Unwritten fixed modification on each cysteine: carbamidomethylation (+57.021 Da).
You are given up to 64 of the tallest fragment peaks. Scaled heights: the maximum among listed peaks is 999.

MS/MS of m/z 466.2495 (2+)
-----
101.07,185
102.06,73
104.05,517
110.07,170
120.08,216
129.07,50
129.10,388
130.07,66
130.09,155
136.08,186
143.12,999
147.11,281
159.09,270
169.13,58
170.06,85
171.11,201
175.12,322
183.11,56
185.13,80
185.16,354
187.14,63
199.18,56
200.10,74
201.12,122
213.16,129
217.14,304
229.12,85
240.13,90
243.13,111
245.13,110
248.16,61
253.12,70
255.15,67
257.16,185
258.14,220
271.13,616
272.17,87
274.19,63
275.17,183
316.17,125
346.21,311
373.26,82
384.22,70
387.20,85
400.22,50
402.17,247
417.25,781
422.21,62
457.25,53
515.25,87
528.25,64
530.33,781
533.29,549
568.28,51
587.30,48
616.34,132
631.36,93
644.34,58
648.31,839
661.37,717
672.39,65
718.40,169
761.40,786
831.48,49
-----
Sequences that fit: {"(fo)-EIMIAAQK": "good, 85%"}
Formula: C40H70N10O13S
Calculated monoisotopic mass: 930.4845 Da
Precursor mass error: -0.0 ppm
Share of listed intensity explained: 46%
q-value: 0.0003
Residues whose order the peaks leave open: E1-I2
Ions assigned: imm. Q 101.07 | imm. E 102.06 | imm. M 104.05 | y(1)-H2O 129.10 | y(1)-NH3 130.09 | y(1) 147.11 | a(2) 243.13 | b(2)-H2O 253.12 | y(2)-H2O 257.16 | y(2)-NH3 258.14 | b(2) 271.13 | y(2) 275.17 | MIA internal 316.17 | y(3) 346.21 | IAAQ internal 384.22 | MIAA internal 387.20 | y(4)-NH3 400.22 | b(3) 402.17 | y(4) 417.25 | prec-H2O 2+ 457.25 | b(4) 515.25 | y(5) 530.33 | b(5)-H2O 568.28 | y(6)-NH3 644.34 | y(6) 661.37

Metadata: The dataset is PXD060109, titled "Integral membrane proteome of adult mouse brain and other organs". The sample was prepared from Mus musculus. The peptides come from proteins digested with trypsin.